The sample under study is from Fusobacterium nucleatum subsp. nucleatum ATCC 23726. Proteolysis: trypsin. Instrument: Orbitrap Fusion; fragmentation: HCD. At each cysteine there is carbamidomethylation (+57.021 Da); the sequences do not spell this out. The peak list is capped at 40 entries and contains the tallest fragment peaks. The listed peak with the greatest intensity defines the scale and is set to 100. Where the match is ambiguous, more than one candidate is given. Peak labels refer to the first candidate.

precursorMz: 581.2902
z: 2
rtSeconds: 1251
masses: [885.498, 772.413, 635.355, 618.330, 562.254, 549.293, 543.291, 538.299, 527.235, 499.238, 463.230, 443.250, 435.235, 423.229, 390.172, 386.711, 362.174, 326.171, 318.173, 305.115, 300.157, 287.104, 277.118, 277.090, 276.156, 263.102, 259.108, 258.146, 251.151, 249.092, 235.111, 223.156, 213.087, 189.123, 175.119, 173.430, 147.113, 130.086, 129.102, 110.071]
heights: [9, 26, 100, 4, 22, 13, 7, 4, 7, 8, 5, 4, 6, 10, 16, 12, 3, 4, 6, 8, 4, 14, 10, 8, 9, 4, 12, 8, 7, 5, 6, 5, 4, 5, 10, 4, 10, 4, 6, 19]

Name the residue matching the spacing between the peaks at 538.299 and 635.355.
Taking the difference yields 97.056, in agreement with proline (P), residue mass 97.053.

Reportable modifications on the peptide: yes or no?
Modified: yes (oxidation on M1).

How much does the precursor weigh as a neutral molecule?
With 1.00728 as the proton mass, (m/z − 1.00728) × 2 = 1160.566 Da.

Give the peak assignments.
175.119 y1; 538.299 y4; 635.355 y5; 772.413 y6; 386.711 y6^2+; 885.498 y7; 443.250 y7^2+; 277.090 b2; 390.172 b3; 527.235 b4; 618.330 y5-NH3; 213.087 b2-CH4SO; 326.171 b3-CH4SO; 463.230 b4-CH4SO; 249.092 a2; 362.174 a3; 499.238 a4; 549.293 precursor-CH4SO^2+; 223.156 LH-CO internal; 251.151 LH internal; 110.071 imm(H)

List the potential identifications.
#1 M(+15.99)ELHPYTVR	0.99

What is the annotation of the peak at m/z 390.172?
m/z 390.172 represents b3, namely the first 3 residues (MEL), charge 1+.